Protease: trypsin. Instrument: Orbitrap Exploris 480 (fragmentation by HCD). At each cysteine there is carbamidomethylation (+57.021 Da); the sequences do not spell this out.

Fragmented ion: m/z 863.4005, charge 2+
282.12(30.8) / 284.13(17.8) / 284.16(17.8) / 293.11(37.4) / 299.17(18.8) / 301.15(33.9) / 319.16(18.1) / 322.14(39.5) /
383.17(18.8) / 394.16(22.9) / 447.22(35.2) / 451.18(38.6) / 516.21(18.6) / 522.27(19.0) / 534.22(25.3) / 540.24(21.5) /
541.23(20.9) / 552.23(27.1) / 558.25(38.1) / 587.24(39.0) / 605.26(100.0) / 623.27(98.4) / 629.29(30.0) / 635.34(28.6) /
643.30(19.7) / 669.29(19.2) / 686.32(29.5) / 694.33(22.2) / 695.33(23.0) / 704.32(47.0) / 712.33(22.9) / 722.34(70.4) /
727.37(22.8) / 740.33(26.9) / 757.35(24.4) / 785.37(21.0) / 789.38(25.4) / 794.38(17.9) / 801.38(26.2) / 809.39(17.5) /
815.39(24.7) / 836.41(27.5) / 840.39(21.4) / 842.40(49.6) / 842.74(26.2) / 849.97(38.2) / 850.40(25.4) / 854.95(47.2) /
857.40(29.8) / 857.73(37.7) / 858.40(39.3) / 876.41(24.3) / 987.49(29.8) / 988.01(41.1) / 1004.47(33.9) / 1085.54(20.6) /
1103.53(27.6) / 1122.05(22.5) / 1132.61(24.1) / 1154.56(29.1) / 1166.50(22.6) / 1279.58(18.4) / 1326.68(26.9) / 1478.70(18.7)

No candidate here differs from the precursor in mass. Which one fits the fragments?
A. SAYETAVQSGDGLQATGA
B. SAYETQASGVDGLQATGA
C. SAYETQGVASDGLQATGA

SAYETAVQSGDGLQATGA, choice A. Per candidate, the matched b and y ions number 14 for A, 8 for B and 8 for C.

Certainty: 0.99
Fragment matches: 319.16 = y4, 447.22 = y5, 789.38 = y9, 876.41 = y10, 1004.47 = y11, 1103.53 = y12, 322.14 = b3, 451.18 = b4, 552.23 = b5, 623.27 = b6, 722.34 = b7, 850.40 = b8, 1166.50 = b12, 1279.58 = b13, 301.15 = y4-H2O, 858.40 = y10-H2O, 1085.54 = y12-H2O, 534.22 = b5-H2O, 605.26 = b6-H2O, 704.32 = b7-H2O, 293.11 = int. YE, 299.17 = int. AVQ, 394.16 = int. YET